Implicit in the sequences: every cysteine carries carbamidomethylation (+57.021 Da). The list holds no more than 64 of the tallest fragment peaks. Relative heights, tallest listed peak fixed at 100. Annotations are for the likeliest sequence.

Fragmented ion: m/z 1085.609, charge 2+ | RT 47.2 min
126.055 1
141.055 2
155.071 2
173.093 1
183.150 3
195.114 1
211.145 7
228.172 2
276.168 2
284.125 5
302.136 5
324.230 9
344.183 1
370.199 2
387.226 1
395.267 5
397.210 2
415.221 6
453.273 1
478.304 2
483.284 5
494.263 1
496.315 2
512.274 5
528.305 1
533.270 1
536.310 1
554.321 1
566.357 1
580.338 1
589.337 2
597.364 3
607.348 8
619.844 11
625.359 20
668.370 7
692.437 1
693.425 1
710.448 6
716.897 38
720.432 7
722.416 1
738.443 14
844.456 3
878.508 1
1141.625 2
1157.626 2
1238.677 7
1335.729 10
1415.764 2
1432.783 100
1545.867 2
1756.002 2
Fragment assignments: 276.168 is y2 +TR; 533.270 is y5 +GAE; 844.456 is y8 +PTI; 1141.625 is y11 +PSL; 1238.677 is y12 +P; 619.844 is y12 2+; 1335.729 is y13 +P; 668.370 is y13 2+; 1432.783 is y14 +P; 716.897 is y14 2+; 1545.867 is y15 +L; 1756.002 is y17 +PL; 878.508 is y17 2+; 173.093 is b2 +AT; 302.136 is b3 +E; 415.221 is b4 +L; 512.274 is b5 +P; 625.359 is b6 +L; 738.443 is b7 +L; 1415.764 is y14-NH3; 284.125 is b3-H2O; 397.210 is b4-H2O; 494.263 is b5-H2O; 607.348 is b6-H2O; 720.432 is b7-H2O; 387.226 is a4; 597.364 is a6; 710.448 is a7; 183.150 is int LP-CO; 195.114 is int PP; 211.145 is int LP; 324.230 is int LPL; 344.183 is int TEL; 453.273 is int ELPL; 589.337 is int PPPPSL
Peptide: ATELPLLPPPPSLPTIGAETR
Match probability: 98%
Molecular formula: C99H164N24O30 | Theoretical neutral mass: 2169.2045 Da | Backbone bonds with an ion: 12 of 20 | Taxon: Homo sapiens | Observed mass: 2169.203 Da

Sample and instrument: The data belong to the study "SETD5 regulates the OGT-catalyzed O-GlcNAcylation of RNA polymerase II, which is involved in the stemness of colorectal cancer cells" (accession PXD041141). Sample species: Homo sapiens. Experimental condition: strain: HEK293T; material: cells, anti-FLAG immunoprecipitate (SETD5 gel band); genotype: Flag-SETD5 and OGT overexpression; treatment: Thiamet-G (OGA inhibitor); extract: anti-FLAG immunoprecipitation, in-gel tryptic digest. The enzyme used for digestion was trypsin. Peptides were fragmented with HCD and the spectra were recorded on Orbitrap Fusion Lumos.